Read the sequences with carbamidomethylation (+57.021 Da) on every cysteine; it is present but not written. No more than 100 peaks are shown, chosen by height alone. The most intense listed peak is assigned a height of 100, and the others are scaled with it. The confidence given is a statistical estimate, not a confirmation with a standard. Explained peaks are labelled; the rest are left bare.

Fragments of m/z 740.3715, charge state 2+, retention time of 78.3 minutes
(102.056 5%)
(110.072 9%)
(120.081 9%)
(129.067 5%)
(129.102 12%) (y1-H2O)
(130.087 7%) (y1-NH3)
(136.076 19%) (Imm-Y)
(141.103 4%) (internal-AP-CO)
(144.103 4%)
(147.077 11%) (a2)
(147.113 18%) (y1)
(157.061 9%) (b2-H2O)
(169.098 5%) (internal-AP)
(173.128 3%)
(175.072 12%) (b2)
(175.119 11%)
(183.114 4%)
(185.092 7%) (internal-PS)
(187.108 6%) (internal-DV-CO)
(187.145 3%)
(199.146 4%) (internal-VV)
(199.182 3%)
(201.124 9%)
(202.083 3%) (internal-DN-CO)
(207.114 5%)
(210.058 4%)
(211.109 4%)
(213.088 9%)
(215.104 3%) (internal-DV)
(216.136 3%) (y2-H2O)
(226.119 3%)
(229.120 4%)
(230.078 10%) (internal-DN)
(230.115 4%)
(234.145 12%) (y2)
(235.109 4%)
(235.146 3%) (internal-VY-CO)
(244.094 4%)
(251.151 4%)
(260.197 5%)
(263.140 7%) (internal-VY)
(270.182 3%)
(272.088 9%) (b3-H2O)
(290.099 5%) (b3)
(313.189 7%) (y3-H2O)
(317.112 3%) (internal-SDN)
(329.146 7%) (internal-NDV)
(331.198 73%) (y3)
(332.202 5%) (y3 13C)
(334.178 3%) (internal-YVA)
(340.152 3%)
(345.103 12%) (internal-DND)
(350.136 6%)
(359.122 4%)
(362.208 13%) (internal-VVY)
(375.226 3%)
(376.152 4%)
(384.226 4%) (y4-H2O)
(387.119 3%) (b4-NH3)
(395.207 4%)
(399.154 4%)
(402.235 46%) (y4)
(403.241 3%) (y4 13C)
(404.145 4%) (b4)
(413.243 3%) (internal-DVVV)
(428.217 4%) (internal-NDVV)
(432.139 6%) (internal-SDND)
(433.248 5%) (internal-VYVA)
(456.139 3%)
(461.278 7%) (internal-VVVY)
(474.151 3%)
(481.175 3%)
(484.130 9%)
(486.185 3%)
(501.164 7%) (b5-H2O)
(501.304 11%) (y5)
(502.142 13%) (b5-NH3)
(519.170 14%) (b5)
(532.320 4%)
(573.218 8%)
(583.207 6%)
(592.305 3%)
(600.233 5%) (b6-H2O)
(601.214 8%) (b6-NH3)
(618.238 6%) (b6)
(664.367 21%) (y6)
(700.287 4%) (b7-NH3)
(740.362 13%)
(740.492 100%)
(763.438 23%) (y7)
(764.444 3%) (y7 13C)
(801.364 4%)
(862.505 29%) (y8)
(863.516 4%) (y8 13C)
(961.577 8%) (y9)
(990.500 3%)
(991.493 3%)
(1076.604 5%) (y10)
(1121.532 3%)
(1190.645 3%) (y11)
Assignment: SSDNDVVVYVAPSK
Certainty: 99%
Not ruled out: -
PTMs: none; Formula: C64H102N16O24; Theoretical neutral mass: 1478.7253 Da; Bond coverage: 12 of 13; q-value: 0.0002; Measured neutral mass: 1478.728 Da; Residues whose order the peaks leave open: none

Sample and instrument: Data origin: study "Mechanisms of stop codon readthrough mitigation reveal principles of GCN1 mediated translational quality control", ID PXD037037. Species listed for the study: Caenorhabditis elegans and Homo sapiens. Digestion: trypsin. Acquisition: HCD on Q Exactive HF.